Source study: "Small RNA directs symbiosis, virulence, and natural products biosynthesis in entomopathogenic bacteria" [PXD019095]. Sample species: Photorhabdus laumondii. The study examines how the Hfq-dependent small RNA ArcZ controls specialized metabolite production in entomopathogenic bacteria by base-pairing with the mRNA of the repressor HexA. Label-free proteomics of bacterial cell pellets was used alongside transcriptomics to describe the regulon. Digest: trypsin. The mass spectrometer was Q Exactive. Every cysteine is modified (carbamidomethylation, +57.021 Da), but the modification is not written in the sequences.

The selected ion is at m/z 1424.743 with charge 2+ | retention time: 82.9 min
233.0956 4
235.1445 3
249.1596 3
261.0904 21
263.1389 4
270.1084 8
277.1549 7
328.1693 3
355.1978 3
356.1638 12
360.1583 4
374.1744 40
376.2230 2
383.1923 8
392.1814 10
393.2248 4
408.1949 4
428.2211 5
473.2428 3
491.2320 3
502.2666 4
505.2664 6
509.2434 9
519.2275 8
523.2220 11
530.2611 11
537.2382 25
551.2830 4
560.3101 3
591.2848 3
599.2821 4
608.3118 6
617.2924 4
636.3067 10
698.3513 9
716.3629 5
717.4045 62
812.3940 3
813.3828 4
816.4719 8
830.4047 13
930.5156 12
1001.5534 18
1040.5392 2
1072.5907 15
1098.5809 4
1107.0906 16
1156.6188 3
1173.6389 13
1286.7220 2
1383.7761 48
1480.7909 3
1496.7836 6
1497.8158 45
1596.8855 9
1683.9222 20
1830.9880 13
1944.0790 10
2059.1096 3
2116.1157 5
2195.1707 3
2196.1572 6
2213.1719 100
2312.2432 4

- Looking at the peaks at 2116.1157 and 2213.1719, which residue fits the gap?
  Gap: 97.0562 | Match: proline (P) | Residue mass: 97.0528

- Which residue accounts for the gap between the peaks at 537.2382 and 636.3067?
  The peaks are 99.0685 apart, matching valine (V) with residue mass 99.0684.

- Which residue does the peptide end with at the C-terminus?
  Arginine (R)

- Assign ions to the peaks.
  - 393.2248: y3
- 717.4045: y6
- 816.4719: y7
- 930.5156: y8
- 1001.5534: y9
- 1072.5907: y10
- 1173.6389: y11
- 1286.7220: y12
- 1383.7761: y13
- 1497.8158: y14
- 1596.8855: y15
- 1683.9222: y16
- 1830.9880: y17
- 1944.0790: y18
- 2059.1096: y19
- 2116.1157: y20
- 2213.1719: y21
- 1107.0906: y21(2+)
- 2312.2432: y22
- 1156.6188: y22(2+)
- 261.0904: b2
- 374.1744: b3
- 537.2382: b4
- 636.3067: b5
- 1480.7909: y14-17
- 2195.1707: y21-18
- 2196.1572: y21-17
- 1098.5809: y21-17(2+)
- 356.1638: b3-18
- 519.2275: b4-18
- 233.0956: a2
- 509.2434: a4
- 608.3118: a5
- 235.1445: internal-YV-28
- 249.1596: internal-IY-28
- 263.1389: internal-YV
- 270.1084: internal-PGD
- 277.1549: internal-IY
- 376.2230: internal-IYV
- 383.1923: internal-PGDL
- 408.1949: internal-MIY
- 530.2611: internal-PGDLF
- 617.2924: internal-PGDLFS

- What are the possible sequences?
    EMIYVPGDLFSVNPLTAANVPNLFAR (0.99)

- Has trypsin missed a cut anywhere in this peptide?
  None.

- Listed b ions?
  b2, b3, b4 and b5.